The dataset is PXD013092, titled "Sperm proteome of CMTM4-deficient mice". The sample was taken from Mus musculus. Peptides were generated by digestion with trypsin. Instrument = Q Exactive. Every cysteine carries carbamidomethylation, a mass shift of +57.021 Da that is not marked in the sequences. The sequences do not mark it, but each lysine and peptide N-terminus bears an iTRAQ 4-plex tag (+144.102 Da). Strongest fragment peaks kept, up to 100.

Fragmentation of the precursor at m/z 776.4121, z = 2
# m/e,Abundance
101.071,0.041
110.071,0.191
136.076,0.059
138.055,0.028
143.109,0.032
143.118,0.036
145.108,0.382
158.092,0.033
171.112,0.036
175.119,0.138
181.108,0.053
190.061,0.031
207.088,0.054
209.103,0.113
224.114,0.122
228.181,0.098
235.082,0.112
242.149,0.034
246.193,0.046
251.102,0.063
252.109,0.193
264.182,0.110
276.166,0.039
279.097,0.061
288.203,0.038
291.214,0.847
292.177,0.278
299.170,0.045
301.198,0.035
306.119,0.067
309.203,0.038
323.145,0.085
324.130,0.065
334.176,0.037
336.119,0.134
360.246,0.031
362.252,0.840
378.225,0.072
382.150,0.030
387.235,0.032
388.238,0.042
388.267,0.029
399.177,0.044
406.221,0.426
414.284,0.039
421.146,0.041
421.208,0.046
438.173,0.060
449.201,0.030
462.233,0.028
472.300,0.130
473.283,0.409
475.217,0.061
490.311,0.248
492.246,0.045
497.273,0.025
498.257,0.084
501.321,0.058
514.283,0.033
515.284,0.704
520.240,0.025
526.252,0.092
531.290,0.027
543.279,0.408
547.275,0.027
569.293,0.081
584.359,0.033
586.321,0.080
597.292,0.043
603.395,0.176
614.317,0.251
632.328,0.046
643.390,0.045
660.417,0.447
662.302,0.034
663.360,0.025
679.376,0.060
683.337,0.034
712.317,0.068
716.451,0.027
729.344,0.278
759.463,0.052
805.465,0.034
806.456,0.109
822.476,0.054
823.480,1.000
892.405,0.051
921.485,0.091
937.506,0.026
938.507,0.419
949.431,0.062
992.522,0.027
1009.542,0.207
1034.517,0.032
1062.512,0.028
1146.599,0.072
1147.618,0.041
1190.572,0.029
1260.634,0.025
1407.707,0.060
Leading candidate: FNHAN[Deamidated]YGLQAK, probability 99%
Modifications: deamidation on N5; Molecular formula: C65[13C]6H106N18[15N]2O19; Calculated monoisotopic mass: 1550.8085 Da; Mass error: +0.7 ppm; Backbone bonds with an ion: 10 of 10; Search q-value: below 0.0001; Source protein: Flavin-containing monooxygenase (Gm4846, B2RWH8); Precursor neutral mass: 1550.810 Da; Residues the ladder does not order: none
Identified fragments: 291.21: y1, 362.25: y2, 490.31: y3, 603.40: y4, 660.42: y5, 823.48: y6, 938.51: y7, 1009.54: y8, 1146.60: y9, 292.18: b1, 406.22: b2, 543.28: b3, 614.32: b4, 729.34: b5, 892.41: b6, 949.43: b7, 475.22: b7 2+, 1062.51: b8, 1190.57: b9, 472.30: y3-H2O, 473.28: y3-NH3, 643.39: y5-NH3, 806.46: y6-NH3, 921.49: y7-NH3, 992.52: y8-NH3, 526.25: b3-NH3, 597.29: b4-NH3, 712.32: b5-NH3, 264.18: a1, 378.23: a2, 515.28: a3, 586.32: a4, 1034.52: a8, 143.12: int(GL-CO), 171.11: int(GL), 181.11: int(HA-CO), 209.10: int(HA), 224.11: int(NH-CO), 242.15: int(LQ), 251.10: int(N[Deamidated]Y-CO), 252.11: int(NH), 279.10: int(N[Deamidated]Y), 299.17: int(GLQ), 323.15: int(NHA), 324.13: int(HAN[Deamidated]), 334.18: int(YGL), 336.12: int(N[Deamidated]YG), 438.17: int(NHAN[Deamidated]), 449.20: int(N[Deamidated]YGL), 462.23: int(YGLQ), 101.07: imm(Q), 110.07: imm(H), 136.08: imm(Y), 145.11: cleaved tag